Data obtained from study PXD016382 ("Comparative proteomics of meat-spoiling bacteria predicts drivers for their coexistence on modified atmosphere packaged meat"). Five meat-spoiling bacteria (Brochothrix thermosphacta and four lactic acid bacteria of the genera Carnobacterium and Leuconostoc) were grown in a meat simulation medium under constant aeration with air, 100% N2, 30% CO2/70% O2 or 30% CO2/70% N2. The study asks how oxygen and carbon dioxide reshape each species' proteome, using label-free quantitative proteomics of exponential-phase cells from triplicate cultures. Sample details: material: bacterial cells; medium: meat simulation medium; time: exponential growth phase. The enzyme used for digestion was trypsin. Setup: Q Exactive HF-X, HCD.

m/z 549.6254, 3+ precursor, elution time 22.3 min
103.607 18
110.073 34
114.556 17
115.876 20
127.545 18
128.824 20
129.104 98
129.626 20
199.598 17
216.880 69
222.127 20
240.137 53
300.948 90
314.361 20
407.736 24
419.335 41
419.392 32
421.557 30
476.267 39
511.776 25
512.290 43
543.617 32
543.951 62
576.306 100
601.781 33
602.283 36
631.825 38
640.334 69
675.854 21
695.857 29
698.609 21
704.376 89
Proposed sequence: (pyro)-QKGAQEAHEAVRPSR
Match confidence: 0.99
Could also be: none
Theoretical neutral mass: 1645.8285 Da
Error: +15.7 ppm
Cleavages seen: 7 of 14
Protein match: DNA topoisomerase 1 (topA, A0A1D2KVS2)
Position in protein: 337-351
Organism: Brochothrix thermosphacta
Measured neutral mass: 1645.854 Da
Residues whose order the peaks leave open: Q1-K2, E9-R15
Assigned peaks: 110.073 [imm. H], 222.127 [b2-H2O], 240.137 [b2], 407.736 [y7^2+], 476.267 [y8^2+], 511.776 [y9^2+], 543.617 [precursor-H2O^3+], 543.951 [precursor-NH3^3+], 576.306 [y10^2+], 631.825 [y11-NH3^2+], 640.334 [y11^2+], 675.854 [y12^2+], 695.857 [y13-NH3^2+], 704.376 [y13^2+]